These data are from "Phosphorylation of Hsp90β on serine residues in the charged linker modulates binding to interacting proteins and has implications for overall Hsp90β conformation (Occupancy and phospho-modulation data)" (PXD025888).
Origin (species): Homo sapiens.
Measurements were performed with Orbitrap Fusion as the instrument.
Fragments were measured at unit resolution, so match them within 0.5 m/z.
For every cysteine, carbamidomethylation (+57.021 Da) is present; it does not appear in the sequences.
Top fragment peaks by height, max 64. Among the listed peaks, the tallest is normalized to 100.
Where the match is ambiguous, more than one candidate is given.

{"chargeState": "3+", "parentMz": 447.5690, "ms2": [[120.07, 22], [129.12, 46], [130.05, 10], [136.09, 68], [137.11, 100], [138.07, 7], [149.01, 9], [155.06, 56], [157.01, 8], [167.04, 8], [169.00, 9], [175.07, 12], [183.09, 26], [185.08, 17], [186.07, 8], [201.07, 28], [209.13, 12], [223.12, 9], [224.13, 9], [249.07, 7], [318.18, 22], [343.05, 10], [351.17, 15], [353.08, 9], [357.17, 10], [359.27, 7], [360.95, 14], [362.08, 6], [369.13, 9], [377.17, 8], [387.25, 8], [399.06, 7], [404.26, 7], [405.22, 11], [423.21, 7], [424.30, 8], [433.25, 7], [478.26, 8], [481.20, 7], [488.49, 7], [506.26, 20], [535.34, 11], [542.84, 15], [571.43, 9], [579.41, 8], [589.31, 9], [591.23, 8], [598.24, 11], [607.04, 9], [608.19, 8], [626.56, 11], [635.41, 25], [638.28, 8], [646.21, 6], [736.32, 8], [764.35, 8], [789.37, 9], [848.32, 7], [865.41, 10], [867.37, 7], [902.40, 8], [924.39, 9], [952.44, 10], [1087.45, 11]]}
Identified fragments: 155.06 y1; 318.18 y2; 405.22 y3; 506.26 y4; 789.37 y7; 478.26 y8^2+; 542.84 y9^2+; 607.04 y10^2+; 635.41 y11^2+; 129.12 b2; 736.32 b7; 137.11 y1-H2O; 387.25 y3-H2O; 369.13 b4-NH3 or b7^2+; 136.09 immonium Y
Ranked matches:
- AGQER(+10)PSVTSYK(+8) | 99%
Molecular formula: C44[13C]12H91N11[15N]6O20 | Calculated monoisotopic mass: 1339.6851 Da | Error: +0.1 ppm | Matched intensity: 46% | Protein's organism: Homo sapiens | Measured neutral mass: 1339.685 Da | Residues whose order the peaks leave open: P6-S7